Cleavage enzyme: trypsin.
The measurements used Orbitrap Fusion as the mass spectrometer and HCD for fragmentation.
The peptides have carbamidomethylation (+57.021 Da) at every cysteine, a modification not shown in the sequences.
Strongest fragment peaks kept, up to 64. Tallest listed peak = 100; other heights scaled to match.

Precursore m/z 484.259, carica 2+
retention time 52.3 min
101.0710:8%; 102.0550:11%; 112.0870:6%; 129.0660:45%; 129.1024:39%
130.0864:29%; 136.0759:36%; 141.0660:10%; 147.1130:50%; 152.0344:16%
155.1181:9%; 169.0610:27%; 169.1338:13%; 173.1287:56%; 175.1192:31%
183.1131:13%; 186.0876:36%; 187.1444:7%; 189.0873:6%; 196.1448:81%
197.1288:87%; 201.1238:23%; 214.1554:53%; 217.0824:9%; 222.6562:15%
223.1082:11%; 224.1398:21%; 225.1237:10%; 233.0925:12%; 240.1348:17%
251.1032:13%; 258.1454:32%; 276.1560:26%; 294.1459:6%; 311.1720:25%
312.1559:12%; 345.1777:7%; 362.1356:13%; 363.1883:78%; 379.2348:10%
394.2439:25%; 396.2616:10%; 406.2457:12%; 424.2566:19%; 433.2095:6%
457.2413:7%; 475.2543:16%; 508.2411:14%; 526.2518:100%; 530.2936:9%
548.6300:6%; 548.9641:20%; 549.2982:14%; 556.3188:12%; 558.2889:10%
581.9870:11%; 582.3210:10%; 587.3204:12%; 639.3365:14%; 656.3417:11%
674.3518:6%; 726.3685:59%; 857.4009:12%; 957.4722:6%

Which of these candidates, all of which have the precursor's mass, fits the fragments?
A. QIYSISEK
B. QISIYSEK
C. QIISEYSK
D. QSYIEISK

Option B.

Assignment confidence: 99%
Peaks accounted for:
147.1130	y1
276.1560	y2
363.1883	y3
526.2518	y4
639.3365	y5
726.3685	y6
129.1024	y1-H2O
130.0864	y1-NH3
258.1454	y2-H2O
345.1777	y3-H2O
508.2411	y4-H2O
224.1398	b2-H2O
225.1237	b2-NH3
311.1720	b3-H2O
312.1559	b3-NH3
424.2566	b4-H2O
587.3204	b5-H2O
674.3518	b6-H2O
101.0710	a1
214.1554	a2
475.2543	prec-H2O^2
173.1287	int(IS-CO)
183.1131	int(IS-H2O)
189.0873	int(SE-CO)
201.1238	int(IS)
217.0824	int(SE)
223.1082	int(YS-CO)
233.0925	int(YS-H2O)
251.1032	int(YS)
102.0550	immonium E
136.0759	immonium Y